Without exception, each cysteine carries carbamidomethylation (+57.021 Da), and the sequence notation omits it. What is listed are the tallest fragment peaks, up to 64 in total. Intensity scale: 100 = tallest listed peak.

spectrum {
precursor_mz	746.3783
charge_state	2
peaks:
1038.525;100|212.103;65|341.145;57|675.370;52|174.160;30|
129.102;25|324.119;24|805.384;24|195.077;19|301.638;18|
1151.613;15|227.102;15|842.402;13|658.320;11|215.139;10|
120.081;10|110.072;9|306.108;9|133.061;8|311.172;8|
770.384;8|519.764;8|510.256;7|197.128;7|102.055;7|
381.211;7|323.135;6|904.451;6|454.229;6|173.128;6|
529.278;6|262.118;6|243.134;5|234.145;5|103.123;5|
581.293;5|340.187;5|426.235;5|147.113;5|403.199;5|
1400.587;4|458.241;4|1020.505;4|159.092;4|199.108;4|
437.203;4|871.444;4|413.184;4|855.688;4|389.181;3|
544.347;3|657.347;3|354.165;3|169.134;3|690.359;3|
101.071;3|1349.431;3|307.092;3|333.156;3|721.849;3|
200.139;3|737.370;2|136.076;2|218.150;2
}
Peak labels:
- 147.113: y1
- 234.145: y2
- 381.211: y3
- 510.256: y4
- 581.293: y5
- 842.402: y7
- 1038.525: y9
- 519.764: y9^2+
- 1151.613: y10
- 212.103: b2
- 341.145: b3
- 454.229: b4
- 129.102: y1-H2O
- 1020.505: y9-H2O
- 195.077: b2-NH3
- 323.135: b3-H2O
- 324.119: b3-NH3
- 437.203: b4-NH3
- 426.235: a4
- 737.370: prec-H2O^2+
- 169.134: internal PV-CO
- 197.128: internal PV
- 199.108: internal PE-CO
- 215.139: internal EI-CO
- 227.102: internal PE
- 243.134: internal EI
- 262.118: internal NF
- 311.172: internal PVN
- 333.156: internal NFA
- 340.187: internal PEI
- 458.241: internal PVNF
- 529.278: internal PVNFA
- 658.320: internal PVNFAE
- 102.055: imm E
- 120.081: imm F
Call: NPEIPVNFAEFSK
Estimated probability: 99%
PTMs: none
Explained intensity: 67%
Backbone bonds with an ion: 9 of 12
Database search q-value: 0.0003
Observed mass: 1490.742 Da
Order not shown by the fragments: N1-P2, P5-V6, N7-F8

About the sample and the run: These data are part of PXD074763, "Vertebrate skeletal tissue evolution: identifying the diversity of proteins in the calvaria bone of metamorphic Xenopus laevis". Derived from Xenopus laevis. Experimental condition: material: calvaria bone (frontoparietal); time: stage NF60 (metamorphic tadpole). Protein digestion was performed with trypsin. Acquisition was done on Q Exactive HF-X. These are deconvoluted peaks, so an ion of higher charge, the precursor included, can appear at its 1+ m/z.